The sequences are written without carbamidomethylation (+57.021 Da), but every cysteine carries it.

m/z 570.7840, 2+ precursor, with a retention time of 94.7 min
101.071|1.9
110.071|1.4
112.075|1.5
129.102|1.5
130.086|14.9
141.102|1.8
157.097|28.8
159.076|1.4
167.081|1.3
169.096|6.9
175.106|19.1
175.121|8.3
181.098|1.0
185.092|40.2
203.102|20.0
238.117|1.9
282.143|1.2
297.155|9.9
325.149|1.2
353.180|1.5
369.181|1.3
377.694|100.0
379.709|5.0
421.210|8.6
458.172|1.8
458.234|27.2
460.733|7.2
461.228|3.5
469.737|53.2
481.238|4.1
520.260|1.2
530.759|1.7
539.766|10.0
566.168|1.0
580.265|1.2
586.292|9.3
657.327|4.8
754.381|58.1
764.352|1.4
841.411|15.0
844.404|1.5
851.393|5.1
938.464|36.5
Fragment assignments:
ion	m/z
y4	458.234
y5	586.292
y6	657.327
y7	754.381
y7^2	377.694
y8	841.411
y8^2	421.210
y9	938.464
y9^2	469.737
y10^2	520.260
b2	203.102
y9-18^2	460.733
y9-17^2	461.228
b2-18	185.092
b3-18	282.143
a2	175.106
int PA-28	141.102
int PA	169.096
int PAQ	297.155
int PSPA	353.180
int PSPAQ	481.238
imm Q	101.071
Putative peptide: TTPSPAQPADR, 99%
Modifications: none | Calculated monoisotopic mass: 1139.5571 Da | Bonds covered: 7 of 10 | Protein: Tyrosine-protein kinase receptor UFO (AXL, P30530) | Protein's organism: Homo sapiens | Precursor neutral mass: 1139.553 Da

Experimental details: Source organism: Homo sapiens. The sample: extract: multidrug inhibitor bead kinase enrichment; method: 2 m monolithic silica-C18 column, Q Exactive. Which fragmentation method? HCD.